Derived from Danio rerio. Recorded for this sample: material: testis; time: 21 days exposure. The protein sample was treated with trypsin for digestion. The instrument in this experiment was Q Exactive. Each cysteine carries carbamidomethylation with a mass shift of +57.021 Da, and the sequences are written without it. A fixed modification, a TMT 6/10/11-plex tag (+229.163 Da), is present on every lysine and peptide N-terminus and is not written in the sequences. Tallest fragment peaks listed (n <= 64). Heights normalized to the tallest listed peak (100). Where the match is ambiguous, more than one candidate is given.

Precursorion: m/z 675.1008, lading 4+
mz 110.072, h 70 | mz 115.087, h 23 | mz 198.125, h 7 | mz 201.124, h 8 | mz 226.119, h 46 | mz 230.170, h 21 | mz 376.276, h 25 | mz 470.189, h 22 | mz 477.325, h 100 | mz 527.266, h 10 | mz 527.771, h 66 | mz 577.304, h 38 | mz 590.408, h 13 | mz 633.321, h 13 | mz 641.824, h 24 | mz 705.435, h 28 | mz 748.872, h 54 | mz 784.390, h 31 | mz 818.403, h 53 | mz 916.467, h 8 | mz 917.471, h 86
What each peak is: 376.276 (y1 +K), 477.325 (y2 +T), 590.408 (y3 +L), 705.435 (y4 +D), 633.321 (b4), 818.403 (b6 +GQ), 917.471 (b7 +V), 527.771 (b8^2 +H), 577.304 (b9^2 +V), 641.824 (b10^2 +E), 748.872 (b12^2 +VD), 784.390 (b13^2 +A), 198.125 (int PQ-CO), 226.119 (int PQ), 470.189 (int PQED), 110.072 (H immonium), 230.170 (intact tag)
Hits:
  GQMSGQVHVEVDAAPQEDLTK [secure, 99%]
Molecular formula: C109[13C]8H191N29[15N]2O39S
Calculated monoisotopic mass: 2696.3845 Da
Intensity explained: 93%
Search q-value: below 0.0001
Neutral mass: 2696.374 Da